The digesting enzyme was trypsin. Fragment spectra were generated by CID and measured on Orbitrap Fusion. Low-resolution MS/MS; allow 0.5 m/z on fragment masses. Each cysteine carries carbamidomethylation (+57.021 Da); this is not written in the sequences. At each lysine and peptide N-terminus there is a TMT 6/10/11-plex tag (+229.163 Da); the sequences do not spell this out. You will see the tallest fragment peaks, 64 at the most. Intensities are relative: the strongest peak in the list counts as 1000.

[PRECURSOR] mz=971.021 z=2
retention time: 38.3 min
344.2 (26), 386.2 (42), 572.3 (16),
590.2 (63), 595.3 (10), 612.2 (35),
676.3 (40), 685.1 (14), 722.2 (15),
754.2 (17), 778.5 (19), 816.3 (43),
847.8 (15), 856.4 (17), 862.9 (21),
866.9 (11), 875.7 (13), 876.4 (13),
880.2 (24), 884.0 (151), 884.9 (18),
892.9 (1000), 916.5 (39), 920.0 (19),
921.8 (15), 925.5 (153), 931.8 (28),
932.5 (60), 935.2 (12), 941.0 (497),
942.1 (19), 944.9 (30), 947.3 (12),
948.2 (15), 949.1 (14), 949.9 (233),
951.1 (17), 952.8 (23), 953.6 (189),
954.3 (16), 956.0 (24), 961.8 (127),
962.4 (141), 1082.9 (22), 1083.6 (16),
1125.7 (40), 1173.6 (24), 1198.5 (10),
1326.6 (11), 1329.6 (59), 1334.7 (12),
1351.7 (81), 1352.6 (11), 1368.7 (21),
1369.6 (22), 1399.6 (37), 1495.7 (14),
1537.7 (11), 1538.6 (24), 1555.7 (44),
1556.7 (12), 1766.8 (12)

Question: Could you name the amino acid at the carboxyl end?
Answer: R = arginine.

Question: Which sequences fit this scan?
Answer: {"RPEMLLRPESCPAR": 0.99}

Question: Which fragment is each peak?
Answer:
mz,ion
884.0,b13(2+)
961.8,precursor-18(2+)
1351.7,b9
590.2,y5
1329.6,y11
1555.7,y13
816.3,y7
386.2,b1
676.3,b9(2+)
1125.7,b7
612.2,b3
1538.6,y13-17
856.4,b5
1556.7,y13 iso1
1352.6,b9 iso1
595.3,b3-17

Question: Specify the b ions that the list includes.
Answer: b1, b3, b5, b7, b9 and b13.